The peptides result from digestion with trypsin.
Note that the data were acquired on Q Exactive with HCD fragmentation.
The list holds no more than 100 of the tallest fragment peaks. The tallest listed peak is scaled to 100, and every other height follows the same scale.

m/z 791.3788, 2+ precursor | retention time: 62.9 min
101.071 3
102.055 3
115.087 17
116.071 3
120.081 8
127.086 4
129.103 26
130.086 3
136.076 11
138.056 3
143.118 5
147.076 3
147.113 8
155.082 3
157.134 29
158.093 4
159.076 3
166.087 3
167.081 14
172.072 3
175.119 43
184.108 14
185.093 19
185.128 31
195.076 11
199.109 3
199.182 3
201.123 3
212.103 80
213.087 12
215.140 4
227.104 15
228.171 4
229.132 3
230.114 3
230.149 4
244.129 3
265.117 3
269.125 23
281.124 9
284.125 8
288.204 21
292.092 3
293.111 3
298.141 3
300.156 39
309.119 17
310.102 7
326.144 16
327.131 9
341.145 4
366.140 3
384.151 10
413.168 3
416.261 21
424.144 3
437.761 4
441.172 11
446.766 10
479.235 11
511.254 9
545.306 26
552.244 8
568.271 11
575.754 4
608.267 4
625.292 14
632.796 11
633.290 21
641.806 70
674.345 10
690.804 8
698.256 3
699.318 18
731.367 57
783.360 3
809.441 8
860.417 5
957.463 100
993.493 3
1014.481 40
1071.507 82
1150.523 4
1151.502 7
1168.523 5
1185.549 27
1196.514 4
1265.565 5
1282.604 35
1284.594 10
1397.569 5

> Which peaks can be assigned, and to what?
y1 +R 175.119
y2 +I 288.204
y3 +Q 416.261
y4 +E 545.306
y5 +E 674.345
y6 +G 731.367
y7 +E 860.417
y8 +P 957.463
y8^2 479.235
y9 +G 1014.481
y10 +G 1071.507
y11 +N 1185.549
y12 +P 1282.604
y12^2 641.806
y13^2 +D 699.318
b2 +LA 185.128
b3 +D 300.156
b5 +PN 511.254
b6 +G 568.271
b7 +G 625.292
y1-NH3 158.093
y11-NH3 1168.523
y12-NH3 1265.565
y12-H2O^2 632.796
y12-NH3^2 633.290
y13-NH3^2 690.804
b7-NH3 608.267
a2 157.134
internal GP-CO 127.086
internal GP 155.082
internal NG 172.072
internal PN-CO 184.108
internal DP-CO 185.093
internal PE-CO 199.109
internal PN 212.103
internal DP 213.087
internal PE 227.104
internal PNG 269.125
internal ADP 284.125
internal PNGG 326.144
internal DPN 327.131
internal GGPE 341.145
internal DPNG 384.151
internal PEGE 413.168
internal PNGGPE 552.244
imm(Q) 101.071
imm(E) 102.055

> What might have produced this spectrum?
1. LADPNGGPEGEEQIR, 99%

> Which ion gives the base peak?
The peak at m/z 957.463 belongs to y8, i.e. the last 8 residues (PEGEEQIR), charge 1+.

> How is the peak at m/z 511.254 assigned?
At m/z 511.254: b5, corresponding to the first 5 residues (LADPN), charge 1+.

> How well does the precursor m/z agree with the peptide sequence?
By calculation the m/z is 791.3788, which means an error of 0.0 ppm.